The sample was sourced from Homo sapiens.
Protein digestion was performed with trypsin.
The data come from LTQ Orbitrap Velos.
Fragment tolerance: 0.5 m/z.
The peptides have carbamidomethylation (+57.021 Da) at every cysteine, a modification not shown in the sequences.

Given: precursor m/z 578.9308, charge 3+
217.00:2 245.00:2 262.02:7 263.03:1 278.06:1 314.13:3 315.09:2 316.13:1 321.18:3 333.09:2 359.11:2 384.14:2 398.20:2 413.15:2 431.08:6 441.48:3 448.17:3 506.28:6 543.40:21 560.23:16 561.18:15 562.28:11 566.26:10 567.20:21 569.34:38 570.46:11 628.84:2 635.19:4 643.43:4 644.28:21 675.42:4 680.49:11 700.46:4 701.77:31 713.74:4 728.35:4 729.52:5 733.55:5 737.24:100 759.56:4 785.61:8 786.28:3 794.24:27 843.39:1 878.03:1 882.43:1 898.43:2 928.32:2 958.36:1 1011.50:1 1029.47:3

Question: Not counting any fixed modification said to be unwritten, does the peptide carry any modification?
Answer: Reportable modification: yes; oxidation on M9, a heavy SILAC label on K13 and a heavy SILAC label on R14.

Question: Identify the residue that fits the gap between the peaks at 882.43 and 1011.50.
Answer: That is a gap of 129.07, so it matches glutamate (E) (residue mass 129.04).

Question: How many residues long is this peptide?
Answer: 14 residues long.

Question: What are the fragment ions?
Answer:
245.00 → b2-NH3
262.02 → b2
321.18 → y2
333.09 → b3
431.08 → b4-NH3
448.17 → b4
506.28 → y8²⁺
560.23 → b5-NH3
643.43 → b11²⁺
644.28 → y10²⁺
701.77 → y11²⁺
728.35 → y12-H2O²⁺
737.24 → y12²⁺
794.24 → y13²⁺
882.43 → y7
1011.50 → y8

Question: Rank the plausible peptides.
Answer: FNADEFEDM(+15.99)VAEK(+8.01)R(+10.01)
How sure: secure